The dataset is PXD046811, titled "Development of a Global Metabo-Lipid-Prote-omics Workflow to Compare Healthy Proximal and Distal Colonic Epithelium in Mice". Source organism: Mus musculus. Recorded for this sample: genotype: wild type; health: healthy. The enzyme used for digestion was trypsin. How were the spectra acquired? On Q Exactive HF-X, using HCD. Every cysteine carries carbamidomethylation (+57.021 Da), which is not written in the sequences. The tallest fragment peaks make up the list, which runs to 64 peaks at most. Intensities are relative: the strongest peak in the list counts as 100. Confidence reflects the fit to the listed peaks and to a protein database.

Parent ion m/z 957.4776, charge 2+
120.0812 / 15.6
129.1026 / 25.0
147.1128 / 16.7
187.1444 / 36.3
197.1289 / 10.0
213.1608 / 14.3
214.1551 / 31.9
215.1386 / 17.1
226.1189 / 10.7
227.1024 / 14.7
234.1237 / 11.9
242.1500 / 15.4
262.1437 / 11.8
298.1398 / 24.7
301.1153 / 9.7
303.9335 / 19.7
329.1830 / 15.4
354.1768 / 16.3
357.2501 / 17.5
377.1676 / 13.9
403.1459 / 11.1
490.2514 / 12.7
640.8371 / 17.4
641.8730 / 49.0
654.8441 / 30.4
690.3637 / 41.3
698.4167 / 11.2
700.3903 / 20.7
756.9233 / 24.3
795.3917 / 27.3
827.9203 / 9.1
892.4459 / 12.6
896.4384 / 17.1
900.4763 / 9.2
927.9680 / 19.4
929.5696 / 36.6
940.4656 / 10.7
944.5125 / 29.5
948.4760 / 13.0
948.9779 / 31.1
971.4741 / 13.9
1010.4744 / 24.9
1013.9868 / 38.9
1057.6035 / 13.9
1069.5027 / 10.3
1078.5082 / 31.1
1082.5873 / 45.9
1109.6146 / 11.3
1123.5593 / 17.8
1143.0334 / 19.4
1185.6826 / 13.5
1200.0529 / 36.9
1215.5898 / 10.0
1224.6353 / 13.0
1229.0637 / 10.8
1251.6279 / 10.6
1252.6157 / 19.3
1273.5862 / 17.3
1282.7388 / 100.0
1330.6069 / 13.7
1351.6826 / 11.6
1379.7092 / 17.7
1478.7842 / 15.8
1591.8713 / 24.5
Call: QISSFDLLNTPETFSSK
Probability: 99%
Formula: C85H132N20O30
Monoisotopic mass: 1912.9418 Da
Share of listed intensity explained: 20%
Cleavages seen: 8 of 16
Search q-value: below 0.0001
Source protein: Ras association domain-containing protein 6 (Rassf6, Q80UQ2)
Residues: 79-95
Protein's organism: Mus musculus
Observed mass: 1912.941 Da
Peak identities: 120.0812 imm F, 129.1026 y1-H2O, 147.1128 y1, 214.1551 a2, 242.1500 b2, 329.1830 b3, 795.3917 y7, 896.4384 y8, 948.4760 parent-H2O++, 948.9779 parent-NH3++, 1010.4744 y9, 1123.5593 y10, 1351.6826 y12